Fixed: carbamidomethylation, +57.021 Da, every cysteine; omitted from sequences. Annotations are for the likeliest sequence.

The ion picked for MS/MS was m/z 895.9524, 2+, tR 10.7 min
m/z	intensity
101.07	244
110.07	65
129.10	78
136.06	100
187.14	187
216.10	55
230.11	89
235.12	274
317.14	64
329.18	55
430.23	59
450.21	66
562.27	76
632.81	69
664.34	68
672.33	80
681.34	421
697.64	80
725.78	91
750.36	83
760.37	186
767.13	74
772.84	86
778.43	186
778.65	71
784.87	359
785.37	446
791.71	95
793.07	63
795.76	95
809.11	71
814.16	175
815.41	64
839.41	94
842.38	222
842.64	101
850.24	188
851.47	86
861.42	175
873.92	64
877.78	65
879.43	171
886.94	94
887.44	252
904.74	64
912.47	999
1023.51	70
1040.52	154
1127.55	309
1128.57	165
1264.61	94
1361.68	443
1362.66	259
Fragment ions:
562.27: y5
815.41: y7
912.47: y8
1040.52: y9
1127.55: y10
1264.61: y11
632.81: y11++
1361.68: y12
681.34: y12++
839.41: y15++
329.18: b3
430.23: b4
664.34: b6
879.43: b8
129.10: y1-H2O
1023.51: y9-NH3
672.33: y12-H2O++
861.42: b8-H2O
886.94: prec-H2O++
887.44: prec-NH3++
216.10: internal SQ
230.11: internal QT
235.12: internal PH
317.14: internal SQT
450.21: internal PHSQ
101.07: immonium Q
110.07: immonium H
Candidate peptides:
1. LSQTPHSQPPRPGTCK (confidence 99%)
Chemical formula: C75H123N25O24S

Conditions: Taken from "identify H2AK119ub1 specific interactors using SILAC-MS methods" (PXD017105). The sample material stems from Homo sapiens. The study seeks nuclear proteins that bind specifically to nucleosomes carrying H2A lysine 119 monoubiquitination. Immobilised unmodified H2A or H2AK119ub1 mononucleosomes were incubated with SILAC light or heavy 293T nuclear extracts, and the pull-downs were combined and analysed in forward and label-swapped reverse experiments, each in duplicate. Sample details: strain: HEK293T; material: nuclear extract pull-down; extract: mononucleosome pull-down, in-gel digest; bait: H2AK119ub1 mononucleosome and unmodified H2A mononucleosome mixed. For digestion, trypsin was used. Spectra were acquired by HCD fragmentation; the instrument was Q Exactive.